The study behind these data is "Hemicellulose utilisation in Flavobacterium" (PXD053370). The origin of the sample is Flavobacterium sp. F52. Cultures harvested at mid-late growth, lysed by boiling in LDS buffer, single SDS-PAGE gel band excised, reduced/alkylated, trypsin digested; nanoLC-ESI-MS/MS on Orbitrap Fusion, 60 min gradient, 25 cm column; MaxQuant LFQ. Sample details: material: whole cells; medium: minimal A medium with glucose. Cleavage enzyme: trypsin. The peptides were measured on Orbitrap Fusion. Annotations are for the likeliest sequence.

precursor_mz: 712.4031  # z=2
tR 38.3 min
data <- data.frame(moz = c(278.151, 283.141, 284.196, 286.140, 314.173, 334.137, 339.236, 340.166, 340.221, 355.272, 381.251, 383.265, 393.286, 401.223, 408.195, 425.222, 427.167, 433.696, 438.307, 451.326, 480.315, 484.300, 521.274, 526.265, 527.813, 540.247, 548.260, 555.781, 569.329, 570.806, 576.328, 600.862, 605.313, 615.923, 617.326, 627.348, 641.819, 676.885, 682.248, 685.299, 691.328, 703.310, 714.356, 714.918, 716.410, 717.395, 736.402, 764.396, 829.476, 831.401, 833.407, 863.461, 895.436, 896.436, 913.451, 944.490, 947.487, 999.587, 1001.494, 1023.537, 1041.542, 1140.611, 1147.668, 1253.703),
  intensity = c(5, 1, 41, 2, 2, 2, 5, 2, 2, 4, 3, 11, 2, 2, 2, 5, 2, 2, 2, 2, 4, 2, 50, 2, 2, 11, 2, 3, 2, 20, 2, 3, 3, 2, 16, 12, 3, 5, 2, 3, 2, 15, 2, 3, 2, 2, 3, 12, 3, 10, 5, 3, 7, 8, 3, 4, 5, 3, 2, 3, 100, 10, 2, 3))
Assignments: {"278.15": "y2 +MK", "425.22": "y3 +F", "540.25": "y4 +D", "703.31": "y5 +Y", "831.40": "y6 +K", "1140.61": "y9 +IPV", "570.81": "y9++", "1253.70": "y10 +I", "627.35": "y10++", "676.89": "y11++ +V", "284.20": "b3 +AVI", "999.59": "b9", "408.20": "y3-NH3", "685.30": "y5-H2O", "913.45": "y7-NH3", "438.31": "int(IPVK)"}
Proposed peptide: AVIIPVKYDFMK
Match probability: 0.99
Modifications: none | Chemical formula: C69H110N14O16S | Calculated mass: 1422.7945 Da | Bonds covered: 8 of 11 | Stretches of unproven order: I4-V6, M11-K12